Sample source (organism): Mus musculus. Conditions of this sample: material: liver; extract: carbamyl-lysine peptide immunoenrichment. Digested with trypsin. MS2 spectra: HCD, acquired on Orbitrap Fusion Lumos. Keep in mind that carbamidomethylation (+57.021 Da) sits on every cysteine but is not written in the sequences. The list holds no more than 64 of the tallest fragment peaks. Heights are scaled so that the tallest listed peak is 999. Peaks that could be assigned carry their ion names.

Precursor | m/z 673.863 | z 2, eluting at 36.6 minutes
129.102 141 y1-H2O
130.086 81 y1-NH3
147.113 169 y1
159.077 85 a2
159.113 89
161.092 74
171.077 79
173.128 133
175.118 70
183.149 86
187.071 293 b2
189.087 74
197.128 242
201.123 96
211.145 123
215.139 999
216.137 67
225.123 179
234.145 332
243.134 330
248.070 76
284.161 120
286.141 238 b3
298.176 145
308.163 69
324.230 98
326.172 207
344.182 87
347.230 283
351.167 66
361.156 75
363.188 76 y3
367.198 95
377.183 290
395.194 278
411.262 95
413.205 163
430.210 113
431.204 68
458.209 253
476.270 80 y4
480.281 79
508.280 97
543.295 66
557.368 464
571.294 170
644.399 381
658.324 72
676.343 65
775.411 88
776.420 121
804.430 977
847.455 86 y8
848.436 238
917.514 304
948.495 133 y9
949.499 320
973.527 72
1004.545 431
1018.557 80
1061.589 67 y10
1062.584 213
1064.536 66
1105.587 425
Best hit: DAVITSNGLLTDK, probability 90%
Modifications: none
Elemental formula: C57H99N15O22
Calculated mass: 1345.7089 Da
Bonds covered: 7 of 12
Organism: Mus musculus
Measured neutral mass: 1345.711 Da
Stretches of unproven order: D1-A2, S6-L9, T11-D12